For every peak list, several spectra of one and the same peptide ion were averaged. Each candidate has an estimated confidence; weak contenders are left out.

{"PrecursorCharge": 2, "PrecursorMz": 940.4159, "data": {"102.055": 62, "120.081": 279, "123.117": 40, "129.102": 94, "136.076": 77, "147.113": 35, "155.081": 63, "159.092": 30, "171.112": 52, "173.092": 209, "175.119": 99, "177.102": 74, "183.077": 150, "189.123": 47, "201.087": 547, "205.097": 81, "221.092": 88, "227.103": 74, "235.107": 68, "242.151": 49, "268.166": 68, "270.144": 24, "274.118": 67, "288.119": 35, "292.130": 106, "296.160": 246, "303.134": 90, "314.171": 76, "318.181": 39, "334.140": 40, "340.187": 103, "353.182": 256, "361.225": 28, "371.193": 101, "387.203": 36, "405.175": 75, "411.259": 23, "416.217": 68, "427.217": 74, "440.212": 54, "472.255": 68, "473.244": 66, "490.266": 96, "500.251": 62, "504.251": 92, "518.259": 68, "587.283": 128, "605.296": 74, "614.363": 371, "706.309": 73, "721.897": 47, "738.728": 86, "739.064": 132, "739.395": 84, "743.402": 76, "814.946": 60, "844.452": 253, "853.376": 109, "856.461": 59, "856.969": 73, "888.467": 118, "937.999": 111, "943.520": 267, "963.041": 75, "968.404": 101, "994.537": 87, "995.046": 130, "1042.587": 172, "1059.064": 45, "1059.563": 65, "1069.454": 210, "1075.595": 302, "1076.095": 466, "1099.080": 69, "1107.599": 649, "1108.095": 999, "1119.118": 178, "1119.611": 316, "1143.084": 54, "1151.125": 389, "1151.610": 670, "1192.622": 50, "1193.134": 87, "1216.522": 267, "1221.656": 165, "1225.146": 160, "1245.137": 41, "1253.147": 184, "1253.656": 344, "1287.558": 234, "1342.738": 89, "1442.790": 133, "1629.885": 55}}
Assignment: YGVSWAFTDFSDSNQR, fairly confident
Formula: C84H114N22O28 | Calculated monoisotopic mass: 1878.8173 Da | Explained intensity: 13% | Cleavages seen: 9 of 15 | From protein: Poly-beta-1,6-N-acetyl-D-glucosamine export protein (pgaA, P69434) | Position in protein: 661-676 | Protein's organism: Escherichia coli | Order not fixed by the main ion series: Y1-G2, V3-W5, S11-D12, S13-Q15
Assigned peaks: Imm-F at 120.081, Imm-Y at 136.076, Imm-W at 159.092, y1 at 175.119, b2 at 221.092, y4 at 504.251, y6 at 706.309, y7 at 853.376, y8 at 968.404, y9 at 1069.454, y10 at 1216.522, y11 at 1287.558

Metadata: Sample source (organism): Escherichia coli. Peptides were fragmented with HCD.